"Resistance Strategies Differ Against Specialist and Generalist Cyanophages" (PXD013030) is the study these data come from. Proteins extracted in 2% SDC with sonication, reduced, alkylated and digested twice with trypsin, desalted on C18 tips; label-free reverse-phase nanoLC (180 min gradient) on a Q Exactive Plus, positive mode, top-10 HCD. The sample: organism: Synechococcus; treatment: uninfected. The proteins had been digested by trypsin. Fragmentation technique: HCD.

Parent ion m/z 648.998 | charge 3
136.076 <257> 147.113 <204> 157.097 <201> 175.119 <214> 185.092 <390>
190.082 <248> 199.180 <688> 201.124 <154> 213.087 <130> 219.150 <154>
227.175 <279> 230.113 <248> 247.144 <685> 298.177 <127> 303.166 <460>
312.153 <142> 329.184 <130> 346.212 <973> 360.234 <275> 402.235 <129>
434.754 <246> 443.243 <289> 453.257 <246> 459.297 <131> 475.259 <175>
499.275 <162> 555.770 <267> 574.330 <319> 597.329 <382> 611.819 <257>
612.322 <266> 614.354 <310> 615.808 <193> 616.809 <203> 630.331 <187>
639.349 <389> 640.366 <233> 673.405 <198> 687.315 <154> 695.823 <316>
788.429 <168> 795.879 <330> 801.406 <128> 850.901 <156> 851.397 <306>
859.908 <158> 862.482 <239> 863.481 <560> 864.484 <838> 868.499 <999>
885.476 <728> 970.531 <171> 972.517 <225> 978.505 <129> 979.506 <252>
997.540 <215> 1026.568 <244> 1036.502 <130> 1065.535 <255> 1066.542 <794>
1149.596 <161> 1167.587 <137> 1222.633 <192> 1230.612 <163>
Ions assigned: y2 +RK(cam) (360.234), y3 +D (475.259), y4 +V (574.330), y5 +V (673.405), y6 +D (788.429), y7 +P (885.476), y7^2+ (443.243), y8 +S (972.517), y11 +SGN (1230.612), y11^2+ (615.808), y12^2+ +C(cam) (695.823), y14^2+ +SL (795.879), y15^2+ +Q (859.908), b2 +LL (227.175), y12-NH3^2+ (687.315), y15-H2O^2+ (850.901), y15-NH3^2+ (851.397), a2 (199.180), internal-PDV (312.153), internal-LQS (329.184)
Possible identities:
#1 LLQSLC(cam)SGNSPDVVDRK(cam): 30%
#2 LLQSLC(cam)SGNSPDVVD(cam)RK: 25%
Neutral mass: 1943.972 Da